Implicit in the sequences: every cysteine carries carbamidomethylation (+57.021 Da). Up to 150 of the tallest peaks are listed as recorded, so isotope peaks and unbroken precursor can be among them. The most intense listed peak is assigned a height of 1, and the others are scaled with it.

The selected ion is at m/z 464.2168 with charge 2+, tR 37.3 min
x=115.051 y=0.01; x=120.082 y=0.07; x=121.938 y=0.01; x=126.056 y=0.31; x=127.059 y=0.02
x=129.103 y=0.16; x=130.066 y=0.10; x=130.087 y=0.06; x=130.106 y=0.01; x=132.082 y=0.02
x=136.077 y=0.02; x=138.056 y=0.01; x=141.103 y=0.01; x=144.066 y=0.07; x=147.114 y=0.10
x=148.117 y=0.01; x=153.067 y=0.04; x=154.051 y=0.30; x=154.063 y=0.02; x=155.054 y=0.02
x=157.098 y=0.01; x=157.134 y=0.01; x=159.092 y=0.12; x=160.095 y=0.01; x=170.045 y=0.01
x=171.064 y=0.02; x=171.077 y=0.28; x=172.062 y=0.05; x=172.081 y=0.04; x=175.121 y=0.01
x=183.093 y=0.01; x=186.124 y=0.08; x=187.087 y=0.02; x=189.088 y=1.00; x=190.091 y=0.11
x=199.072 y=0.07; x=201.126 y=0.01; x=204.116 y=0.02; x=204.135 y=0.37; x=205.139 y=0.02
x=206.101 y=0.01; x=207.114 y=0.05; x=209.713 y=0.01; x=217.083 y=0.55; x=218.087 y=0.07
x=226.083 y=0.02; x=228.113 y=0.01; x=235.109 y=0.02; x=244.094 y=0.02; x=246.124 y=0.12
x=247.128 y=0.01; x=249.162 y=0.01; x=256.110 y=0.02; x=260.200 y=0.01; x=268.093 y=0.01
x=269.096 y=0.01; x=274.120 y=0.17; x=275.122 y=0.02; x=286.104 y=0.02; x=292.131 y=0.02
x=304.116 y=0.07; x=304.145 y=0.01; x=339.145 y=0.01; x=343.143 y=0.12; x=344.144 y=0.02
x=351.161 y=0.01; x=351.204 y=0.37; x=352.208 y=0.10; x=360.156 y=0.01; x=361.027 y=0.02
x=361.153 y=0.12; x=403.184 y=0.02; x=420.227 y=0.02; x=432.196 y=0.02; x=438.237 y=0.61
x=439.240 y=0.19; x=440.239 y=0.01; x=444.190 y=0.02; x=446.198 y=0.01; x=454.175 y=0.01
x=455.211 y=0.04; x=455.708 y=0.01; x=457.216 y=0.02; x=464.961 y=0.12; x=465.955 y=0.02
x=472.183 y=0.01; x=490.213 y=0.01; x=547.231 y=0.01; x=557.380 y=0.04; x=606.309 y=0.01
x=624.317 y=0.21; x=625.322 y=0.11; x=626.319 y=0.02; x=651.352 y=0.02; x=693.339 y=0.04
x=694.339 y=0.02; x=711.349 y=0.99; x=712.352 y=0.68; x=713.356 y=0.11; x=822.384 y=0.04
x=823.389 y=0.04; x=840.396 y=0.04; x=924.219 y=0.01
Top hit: SESWSFGK (0.99)
Precursor mass error: +6.1 ppm | Matched intensity: 79% | Bond coverage: 7 of 7 | Protein match: Sister chromatid cohesion protein DCC1 (DSCC1, Q9BVC3) | Position in protein: 216-223 | Organism: Homo sapiens | Measured neutral mass: 926.419 Da | Order not shown by the fragments: none
Labelled peaks: [(147.114, "y1 +K"), (204.135, "y2 +G"), (351.204, "y3 +F"), (438.237, "y4 +S"), (624.317, "y5 +W"), (711.349, "y6 +S"), (840.396, "y7 +E"), (217.083, "b2 +SE"), (304.116, "b3 +S"), (129.103, "y1-H2O"), (130.087, "y1-NH3"), (186.124, "y2-H2O"), (420.227, "y4-H2O"), (606.309, "y5-H2O"), (304.145, "y5-NH3²⁺"), (693.339, "y6-H2O"), (822.384, "y7-H2O"), (199.072, "b2-H2O"), (286.104, "b3-H2O"), (472.183, "b4-H2O"), (189.088, "a2"), (455.211, "prec-H2O²⁺"), (207.114, "internal-SF-CO"), (235.109, "internal-SF"), (246.124, "internal-SW-CO"), (256.110, "internal-SW-H2O"), (274.120, "internal-SW"), (292.131, "internal-SFG"), (343.143, "internal-SWS-H2O"), (361.153, "internal-SWS"), (120.082, "imm. F"), (159.092, "imm. W"), (130.106, "y1-H2O iso1"), (148.117, "y1 iso1"), (160.095, "imm. W iso1"), (190.091, "a2 iso1"), (205.139, "y2 iso1"), (218.087, "b2 iso1"), (247.128, "internal-SW-CO iso1"), (275.122, "internal-SW iso1"), (344.144, "internal-SWS-H2O iso1"), (352.208, "y3 iso1"), (439.240, "y4 iso1"), (440.239, "y4 iso2"), (625.322, "y5 iso1"), (694.339, "y6-H2O iso1"), (712.352, "y6 iso1"), (713.356, "y6 iso2"), (823.389, "y7-H2O iso1")]

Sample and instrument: The sample material stems from Homo sapiens. The technique used to fragment the peptides was HCD.